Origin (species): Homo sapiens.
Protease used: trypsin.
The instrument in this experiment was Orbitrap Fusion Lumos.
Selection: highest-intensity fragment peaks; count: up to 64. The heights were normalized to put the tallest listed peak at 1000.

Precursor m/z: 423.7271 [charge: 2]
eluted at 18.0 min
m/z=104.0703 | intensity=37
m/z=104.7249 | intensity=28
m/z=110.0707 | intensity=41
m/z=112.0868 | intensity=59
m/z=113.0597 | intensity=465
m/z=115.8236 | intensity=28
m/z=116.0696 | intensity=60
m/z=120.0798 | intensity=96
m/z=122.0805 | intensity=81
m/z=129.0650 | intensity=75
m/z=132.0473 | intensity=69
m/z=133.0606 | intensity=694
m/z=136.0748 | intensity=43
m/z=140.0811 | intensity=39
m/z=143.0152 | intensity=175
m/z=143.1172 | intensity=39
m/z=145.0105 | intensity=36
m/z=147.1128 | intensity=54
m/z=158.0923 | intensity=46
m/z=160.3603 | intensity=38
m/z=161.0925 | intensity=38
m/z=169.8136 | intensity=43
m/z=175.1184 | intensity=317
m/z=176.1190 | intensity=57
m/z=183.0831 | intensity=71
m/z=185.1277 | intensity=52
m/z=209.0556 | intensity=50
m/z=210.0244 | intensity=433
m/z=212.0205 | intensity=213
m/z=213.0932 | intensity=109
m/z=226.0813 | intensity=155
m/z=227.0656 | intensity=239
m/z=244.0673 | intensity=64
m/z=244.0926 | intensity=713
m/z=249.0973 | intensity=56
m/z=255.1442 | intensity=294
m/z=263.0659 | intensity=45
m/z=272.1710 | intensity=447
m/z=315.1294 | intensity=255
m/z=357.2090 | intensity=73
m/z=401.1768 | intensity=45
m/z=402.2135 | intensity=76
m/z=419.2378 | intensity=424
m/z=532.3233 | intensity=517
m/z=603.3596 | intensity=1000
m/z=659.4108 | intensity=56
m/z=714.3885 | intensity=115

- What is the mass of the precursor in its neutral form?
  845.440 Da, which is the difference m/z − 1.00728 multiplied by 2.

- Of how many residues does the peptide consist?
  Its length is 7 residues.

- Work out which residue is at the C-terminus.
  Arginine, R.

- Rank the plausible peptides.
  DQALFPR
Estimated confidence: secure
Not ruled out: -

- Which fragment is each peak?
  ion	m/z
immonium R-NH3	112.0868
immonium F	120.0798
y1-NH3	158.0923
y1	175.1184
internal-AL	185.1277
b2-H2O	226.0813
b2-NH3	227.0656
b2	244.0926
y2-NH3	255.1442
y2	272.1710
b3	315.1294
y3-NH3	402.2135
y3	419.2378
y4	532.3233
y5	603.3596
y6-NH3	714.3885

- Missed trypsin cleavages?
  Count: 0.

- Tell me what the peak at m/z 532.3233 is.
  The ion at m/z 532.3233 is y4, corresponding to the last 4 residues (LFPR), charge 1+.

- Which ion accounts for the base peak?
  m/z 603.3596 = y5; the last 5 residues (ALFPR), charge 1+.

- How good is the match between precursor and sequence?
  A theoretical m/z of 423.7271 puts the error at +0.1 ppm.